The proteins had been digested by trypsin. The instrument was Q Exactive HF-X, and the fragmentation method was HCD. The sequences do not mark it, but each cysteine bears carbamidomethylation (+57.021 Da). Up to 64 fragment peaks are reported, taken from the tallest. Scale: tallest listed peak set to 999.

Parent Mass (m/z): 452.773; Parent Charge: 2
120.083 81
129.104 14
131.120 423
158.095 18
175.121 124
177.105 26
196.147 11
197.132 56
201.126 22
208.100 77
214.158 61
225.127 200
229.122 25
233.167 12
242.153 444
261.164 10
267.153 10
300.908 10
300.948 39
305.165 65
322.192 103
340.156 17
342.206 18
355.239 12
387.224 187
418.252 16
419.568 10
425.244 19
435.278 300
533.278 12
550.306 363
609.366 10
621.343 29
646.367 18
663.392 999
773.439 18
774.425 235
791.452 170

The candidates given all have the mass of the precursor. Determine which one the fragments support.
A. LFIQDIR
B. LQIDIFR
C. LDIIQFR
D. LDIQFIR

Choose B, LQIDIFR.

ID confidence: near certain
Peaks accounted for:
* 175.121 = y_1
* 322.192 = y_2
* 435.278 = y_3
* 550.306 = y_4
* 663.392 = y_5
* 791.452 = y_6
* 242.153 = b_2
* 355.239 = b_3
* 158.095 = y_1-NH3
* 305.165 = y_2-NH3
* 418.252 = y_3-NH3
* 533.278 = y_4-NH3
* 646.367 = y_5-NH3
* 773.439 = y_6-H2O
* 774.425 = y_6-NH3
* 387.224 = y_6-H2O²⁺
* 225.127 = b_2-NH3
* 214.158 = a_2
* 201.126 = internal ID-CO
* 229.122 = internal ID
* 233.167 = internal IF-CO
* 261.164 = internal IF
* 342.206 = internal IDI
* 120.083 = imm F